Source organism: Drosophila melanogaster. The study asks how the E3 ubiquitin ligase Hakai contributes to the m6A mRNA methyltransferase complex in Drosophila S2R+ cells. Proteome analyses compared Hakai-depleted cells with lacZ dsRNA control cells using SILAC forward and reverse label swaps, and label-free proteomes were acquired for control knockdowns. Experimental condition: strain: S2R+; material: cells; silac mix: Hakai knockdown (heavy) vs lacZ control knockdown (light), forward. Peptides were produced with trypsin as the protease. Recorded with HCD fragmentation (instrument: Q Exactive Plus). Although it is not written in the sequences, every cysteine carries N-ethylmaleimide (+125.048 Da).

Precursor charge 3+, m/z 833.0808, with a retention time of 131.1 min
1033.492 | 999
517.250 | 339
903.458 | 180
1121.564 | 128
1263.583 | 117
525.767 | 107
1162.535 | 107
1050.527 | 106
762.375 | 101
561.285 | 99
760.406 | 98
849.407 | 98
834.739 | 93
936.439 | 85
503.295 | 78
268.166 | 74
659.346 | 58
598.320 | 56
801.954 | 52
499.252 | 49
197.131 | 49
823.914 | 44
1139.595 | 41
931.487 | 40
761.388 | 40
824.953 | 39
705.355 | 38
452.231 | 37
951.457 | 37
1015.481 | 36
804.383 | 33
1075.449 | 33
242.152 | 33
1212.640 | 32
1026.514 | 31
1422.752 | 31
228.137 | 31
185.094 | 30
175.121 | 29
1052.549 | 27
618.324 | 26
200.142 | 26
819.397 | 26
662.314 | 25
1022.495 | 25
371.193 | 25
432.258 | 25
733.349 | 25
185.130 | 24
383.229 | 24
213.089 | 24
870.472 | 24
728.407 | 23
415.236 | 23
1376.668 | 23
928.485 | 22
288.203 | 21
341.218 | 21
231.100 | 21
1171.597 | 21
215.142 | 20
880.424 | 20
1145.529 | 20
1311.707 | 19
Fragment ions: y1 (175.121) | y2 (288.203) | y4 (432.258) | y5 (503.295) | y6 (618.324) | y7 (705.355) | y8 (762.375) | y9 (849.407) | y10 (936.439) | y11 (1033.492) | y11^2 (517.250) | y12 (1162.535) | y13 (1263.583) | y14 (1376.668) | b3 (242.152) | b4 (371.193) | b5 (499.252) | b6 (598.320) | b7 (761.388) | b9 (903.458) | b10 (1050.527) | b11 (1121.564) | y11-H2O (1015.481) | int PS (185.094) | int AL (185.130) | int LT-H2O (197.131) | int QV-CO (200.142) | int TE-H2O (213.089) | int LT (215.142) | int QV (228.137) | int TE (231.100)
Candidates:
1. VAAEQVYAAFALTEPSSGSDAGSIR (confident, 99%)
Mods: none
Intensity explained: 69%
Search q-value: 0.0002